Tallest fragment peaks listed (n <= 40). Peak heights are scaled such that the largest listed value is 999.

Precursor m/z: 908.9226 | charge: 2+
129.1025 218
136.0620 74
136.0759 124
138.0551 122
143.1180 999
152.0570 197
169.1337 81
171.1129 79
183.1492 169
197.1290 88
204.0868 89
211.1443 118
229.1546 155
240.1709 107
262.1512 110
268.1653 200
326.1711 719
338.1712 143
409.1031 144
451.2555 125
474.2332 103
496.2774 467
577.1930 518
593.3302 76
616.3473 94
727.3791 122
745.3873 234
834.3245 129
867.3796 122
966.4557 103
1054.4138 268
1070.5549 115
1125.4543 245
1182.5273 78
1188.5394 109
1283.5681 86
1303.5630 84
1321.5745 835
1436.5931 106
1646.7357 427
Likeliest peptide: AVTDFTSEVTYEPDSR (likely, 70%); or other (long shot, 30%)
Annotation:
  262.15 y2
  474.23 y4
  867.38 y7
  966.46 y8
  1182.53 y10
  1283.57 y11
  1646.74 y14
  171.11 b2
  143.12 a2
  136.08 imm Y

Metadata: Biological source: Mus musculus. Experimental condition: strain: NOD; material: pancreatic islets. Protease: trypsin. The data come from timsTOF. The peak lists were processed by MaxQuant, which moves fragments of known charge to their 1+ m/z.